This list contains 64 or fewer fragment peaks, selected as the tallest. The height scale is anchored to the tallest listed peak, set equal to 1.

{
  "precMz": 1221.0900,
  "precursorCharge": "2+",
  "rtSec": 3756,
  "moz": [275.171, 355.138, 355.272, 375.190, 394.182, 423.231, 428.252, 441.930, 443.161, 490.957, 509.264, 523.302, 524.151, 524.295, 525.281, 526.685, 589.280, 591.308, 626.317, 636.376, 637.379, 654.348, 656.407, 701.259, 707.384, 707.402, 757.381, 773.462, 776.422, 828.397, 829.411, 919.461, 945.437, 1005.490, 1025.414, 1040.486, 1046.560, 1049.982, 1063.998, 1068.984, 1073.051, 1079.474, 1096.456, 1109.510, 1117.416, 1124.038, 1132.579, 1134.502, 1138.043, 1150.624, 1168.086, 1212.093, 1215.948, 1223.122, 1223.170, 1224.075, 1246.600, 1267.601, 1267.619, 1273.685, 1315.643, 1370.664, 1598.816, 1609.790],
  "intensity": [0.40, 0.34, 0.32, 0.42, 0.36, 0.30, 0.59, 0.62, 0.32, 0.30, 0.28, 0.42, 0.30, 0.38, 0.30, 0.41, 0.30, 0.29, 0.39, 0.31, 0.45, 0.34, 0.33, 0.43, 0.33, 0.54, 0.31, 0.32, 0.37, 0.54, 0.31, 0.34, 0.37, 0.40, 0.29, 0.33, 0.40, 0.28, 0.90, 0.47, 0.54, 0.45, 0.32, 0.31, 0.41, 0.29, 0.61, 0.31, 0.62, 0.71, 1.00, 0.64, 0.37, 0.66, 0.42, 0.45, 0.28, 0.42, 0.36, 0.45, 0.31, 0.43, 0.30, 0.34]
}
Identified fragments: y2 at 275.171 | y5 at 636.376 | y6 at 707.402 | y12 at 1267.619 | y20²⁺ at 1063.998 | b4 at 428.252 | parent-H2O²⁺ at 1212.093
Candidates: {"(cam)-GSLLGC(cam)SIDITSAADSEAITFQK": "very low, 35%"}
Precursor neutral mass: 2440.165 Da

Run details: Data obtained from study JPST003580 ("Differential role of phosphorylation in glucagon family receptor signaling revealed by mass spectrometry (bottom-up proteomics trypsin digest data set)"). Sample organism: Homo sapiens. The sample: strain: FreeStyle 293-F; material: cells; treatment: vehicle (DMSO); time: 10 min. The proteins had been digested by trypsin.